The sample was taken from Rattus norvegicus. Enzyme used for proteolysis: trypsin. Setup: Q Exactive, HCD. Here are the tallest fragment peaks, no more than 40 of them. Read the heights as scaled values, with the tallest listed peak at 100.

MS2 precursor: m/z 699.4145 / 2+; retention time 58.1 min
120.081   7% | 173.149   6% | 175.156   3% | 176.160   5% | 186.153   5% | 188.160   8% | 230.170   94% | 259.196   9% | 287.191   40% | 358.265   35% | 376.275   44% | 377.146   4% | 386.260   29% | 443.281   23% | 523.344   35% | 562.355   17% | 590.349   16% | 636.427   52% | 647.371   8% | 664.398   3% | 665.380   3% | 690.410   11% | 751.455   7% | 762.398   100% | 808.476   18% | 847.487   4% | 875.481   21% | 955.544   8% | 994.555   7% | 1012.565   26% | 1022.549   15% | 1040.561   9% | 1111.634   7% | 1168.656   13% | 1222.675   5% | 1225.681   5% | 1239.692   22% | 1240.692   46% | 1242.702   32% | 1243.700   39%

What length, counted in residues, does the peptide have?
The peptide has 9 residues.

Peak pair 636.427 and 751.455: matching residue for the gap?
That is a gap of 115.028, so it matches aspartate (D) (residue mass 115.027).

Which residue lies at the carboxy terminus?
Lysine (K)

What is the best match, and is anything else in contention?
(+229.16)-GVGFGDIFK(+229.16)
Assignment confidence: 99%

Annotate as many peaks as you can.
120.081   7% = F immonium | 173.149   6% = none | 175.156   3% = none | 176.160   5% = none | 186.153   5% = none | 188.160   8% = none | 230.170   94% = tag ion | 259.196   9% = a1 | 287.191   40% = b1 | 358.265   35% = a2 | 376.275   44% = y1 | 377.146   4% = int. GFGD | 386.260   29% = b2 | 443.281   23% = b3 | 523.344   35% = y2 | 562.355   17% = a4 | 590.349   16% = b4 | 636.427   52% = y3 | 647.371   8% = b5 | 664.398   3% = none | 665.380   3% = none | 690.410   11% = precursor-H2O++ | 751.455   7% = y4 | 762.398   100% = b6 | 808.476   18% = y5 | 847.487   4% = a7 | 875.481   21% = b7 | 955.544   8% = y6 | 994.555   7% = y7-H2O | 1012.565   26% = y7 | 1022.549   15% = b8 | 1040.561   9% = none | 1111.634   7% = y8 | 1168.656   13% = none | 1222.675   5% = none | 1225.681   5% = none | 1239.692   22% = none | 1240.692   46% = none | 1242.702   32% = none | 1243.700   39% = none

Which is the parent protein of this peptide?
CD2-associated protein (Cd2ap, F1LRS8), residues 213 to 221 (other genes whose proteins hold it: 1).

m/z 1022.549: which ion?
m/z 1022.549 is identified as b8, representing the first 8 residues (GVGFGDIF), charge 1+.

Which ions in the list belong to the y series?
y1, y2, y3, y4, y5, y6, y7 and y8.